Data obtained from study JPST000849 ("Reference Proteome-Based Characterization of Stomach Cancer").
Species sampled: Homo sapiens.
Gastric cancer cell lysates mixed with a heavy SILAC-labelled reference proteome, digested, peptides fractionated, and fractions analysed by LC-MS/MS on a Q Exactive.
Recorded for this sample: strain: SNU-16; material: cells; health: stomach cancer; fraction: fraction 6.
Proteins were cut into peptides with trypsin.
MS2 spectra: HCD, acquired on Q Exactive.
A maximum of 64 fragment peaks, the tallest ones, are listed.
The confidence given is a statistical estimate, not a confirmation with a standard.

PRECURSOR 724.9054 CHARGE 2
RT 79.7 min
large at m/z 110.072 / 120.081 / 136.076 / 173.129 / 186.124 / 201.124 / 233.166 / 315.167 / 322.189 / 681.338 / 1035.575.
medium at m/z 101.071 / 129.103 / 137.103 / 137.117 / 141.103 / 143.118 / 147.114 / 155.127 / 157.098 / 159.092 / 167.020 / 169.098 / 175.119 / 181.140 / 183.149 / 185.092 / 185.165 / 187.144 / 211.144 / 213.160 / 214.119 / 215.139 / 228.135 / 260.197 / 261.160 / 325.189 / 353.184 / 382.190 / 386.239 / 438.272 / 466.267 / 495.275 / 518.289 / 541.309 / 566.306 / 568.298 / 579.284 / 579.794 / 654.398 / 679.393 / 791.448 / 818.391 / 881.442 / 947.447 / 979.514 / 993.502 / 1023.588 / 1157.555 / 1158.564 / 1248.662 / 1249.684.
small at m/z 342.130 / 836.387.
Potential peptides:
- TVNVPFHLALSDK(+8.01) (0.99)
PTMs: a heavy SILAC label on K13 | Monoisotopic mass: 1447.7915 Da | Precursor error: +3.3 ppm | Matched intensity: 45% | Protein: Rab3 GTPase-activating protein non-catalytic subunit (RAB3GAP2, Q9H2M9) | Protein positions: 534-546 | Neutral mass: 1447.796 Da
Marked peaks: y1 at 155.127, y5 at 541.309, y6 at 654.398, y7 at 791.448, y9 at 1035.575, y9^2 at 518.289, b2 at 201.124, b3 at 315.167, y1-H2O at 137.117, a2 at 173.129, int(HLA) at 322.189, int(PFH) at 382.190, int(PFHL) at 495.275, int(PFHLA) at 566.306, int(PFHLAL) at 679.393, Imm-H at 110.072, Imm-F at 120.081